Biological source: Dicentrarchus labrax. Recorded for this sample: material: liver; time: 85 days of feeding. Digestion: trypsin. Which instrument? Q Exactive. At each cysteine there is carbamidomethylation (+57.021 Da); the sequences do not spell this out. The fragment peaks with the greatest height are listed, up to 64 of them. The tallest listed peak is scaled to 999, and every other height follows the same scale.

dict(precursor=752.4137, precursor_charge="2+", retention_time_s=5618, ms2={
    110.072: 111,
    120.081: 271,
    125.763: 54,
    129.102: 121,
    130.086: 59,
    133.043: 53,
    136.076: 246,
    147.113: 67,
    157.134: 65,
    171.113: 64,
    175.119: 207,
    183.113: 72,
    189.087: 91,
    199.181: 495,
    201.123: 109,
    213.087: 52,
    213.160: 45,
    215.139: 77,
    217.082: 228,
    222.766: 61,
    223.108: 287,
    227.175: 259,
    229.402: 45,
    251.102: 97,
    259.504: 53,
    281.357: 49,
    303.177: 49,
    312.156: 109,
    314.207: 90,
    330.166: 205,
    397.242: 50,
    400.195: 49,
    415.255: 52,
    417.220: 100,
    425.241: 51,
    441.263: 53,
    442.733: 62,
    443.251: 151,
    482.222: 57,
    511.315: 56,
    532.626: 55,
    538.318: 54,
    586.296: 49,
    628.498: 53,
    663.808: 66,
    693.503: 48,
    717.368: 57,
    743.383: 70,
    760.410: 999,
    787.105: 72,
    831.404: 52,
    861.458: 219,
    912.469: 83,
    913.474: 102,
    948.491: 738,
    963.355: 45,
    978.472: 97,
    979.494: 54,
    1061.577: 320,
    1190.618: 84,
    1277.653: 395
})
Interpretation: LISELSTPFVNQR
Confidence: 0.99
Could also be: none in contention
Modified residues: none | Chemical formula: C67H110N18O21 | Precursor mass error: +2.4 ppm | Intensity explained: 67% | Cleavages seen: 9 of 12 | Protein match: TLC domain containing 4b (tlcd4b, A0A8P4G9T9) | Protein positions: 143-155 | Protein's organism: Dicentrarchus labrax | Precursor neutral mass: 1502.813 Da
Interpreted peaks:
immonium F	120.081
y1	175.119
internal-IS-H2O	183.113
internal-ST	189.087
a2	199.181
internal-IS	201.123
internal-SE	217.082
b2	227.175
y2	303.177
internal-ISE-H2O	312.156
b3	314.207
internal-ISE	330.166
y3-NH3	400.195
a4	415.255
y3	417.220
b4-H2O	425.241
b4	443.251
b5-H2O	538.318
internal-PFVNQ	586.296
y6-NH3	743.383
y6	760.410
y7	861.458
y8	948.491
y9	1061.577
y10	1190.618
y11	1277.653